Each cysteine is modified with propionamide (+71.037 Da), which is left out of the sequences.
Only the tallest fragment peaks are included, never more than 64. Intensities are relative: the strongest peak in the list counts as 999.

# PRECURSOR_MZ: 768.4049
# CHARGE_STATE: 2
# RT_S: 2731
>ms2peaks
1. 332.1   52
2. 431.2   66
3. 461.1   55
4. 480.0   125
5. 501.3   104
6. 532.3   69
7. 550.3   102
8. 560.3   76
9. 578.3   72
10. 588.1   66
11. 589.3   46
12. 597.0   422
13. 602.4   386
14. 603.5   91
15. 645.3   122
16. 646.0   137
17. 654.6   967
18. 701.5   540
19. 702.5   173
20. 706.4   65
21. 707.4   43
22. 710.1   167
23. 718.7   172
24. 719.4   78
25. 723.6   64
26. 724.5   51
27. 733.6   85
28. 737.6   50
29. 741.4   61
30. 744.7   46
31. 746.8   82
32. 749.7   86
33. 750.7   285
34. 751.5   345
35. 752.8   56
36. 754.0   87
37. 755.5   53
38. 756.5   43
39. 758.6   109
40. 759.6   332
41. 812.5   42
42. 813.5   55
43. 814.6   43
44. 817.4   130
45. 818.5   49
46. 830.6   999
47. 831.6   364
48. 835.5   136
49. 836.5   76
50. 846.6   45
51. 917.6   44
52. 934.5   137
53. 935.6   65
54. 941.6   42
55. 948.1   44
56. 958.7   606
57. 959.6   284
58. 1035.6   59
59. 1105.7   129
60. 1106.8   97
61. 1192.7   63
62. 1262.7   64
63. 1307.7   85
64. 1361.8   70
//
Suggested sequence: VEDSFKEVTNIVR (99%)
Chemical formula: C67H110N18O23; Theoretical neutral mass: 1534.7991 Da; Precursor error: -2.5 ppm; Explained intensity: 74%; Backbone bonds with an ion: 10 of 12; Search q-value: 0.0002; Precursor neutral mass: 1534.795 Da
Fragment ions: 501.3 = y4 | 602.4 = y5 | 701.5 = y6 | 830.6 = y7 | 958.7 = y8 | 480.0 = y8(2+) | 1105.7 = y9 | 1192.7 = y10 | 597.0 = y10(2+) | 1307.7 = y11 | 654.6 = y11(2+) | 431.2 = b4 | 578.3 = b5 | 706.4 = b6 | 835.5 = b7 | 934.5 = b8 | 1035.6 = b9 | 1262.7 = b11 | 1361.8 = b12 | 812.5 = y7-18 | 813.5 = y7-17 | 941.6 = y8-17 | 710.1 = y12-18(2+) | 560.3 = b5-18 | 817.4 = b7-18 | 917.6 = b8-17 | 550.3 = a5 | 759.6 = parent-18(2+) | 603.5 = y5 13C | 702.5 = y6 13C | 831.6 = y7 13C | 836.5 = b7 13C | 935.6 = b8 13C | 959.6 = y8 13C | 1106.8 = y9 13C

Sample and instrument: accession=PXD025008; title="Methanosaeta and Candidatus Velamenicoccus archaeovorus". Differential ultracentrifugation (10 000 S and 100 S), protein extraction, SDS-PAGE with 10 slices per lane, in-gel trypsin digestion, C18 ZipTip cleanup, Easy-nLC II nano-HPLC with LTQ Orbitrap Velos MS/MS. Conditions of this sample: run type: fraction series; organism: Methanosaeta and Candidatus Velamenicoccus archaeovorus (enrichment culture); material: cells; medium: methanogenic medium with limonene as carbon source; extract: 10 000 S pellet (10kS cells); fraction: gel slice 02. The peptides result from digestion with trypsin. Fragmentation by CID; spectra measured on LTQ Orbitrap Velos. Fragments were measured at unit resolution, so match them within 0.5 m/z.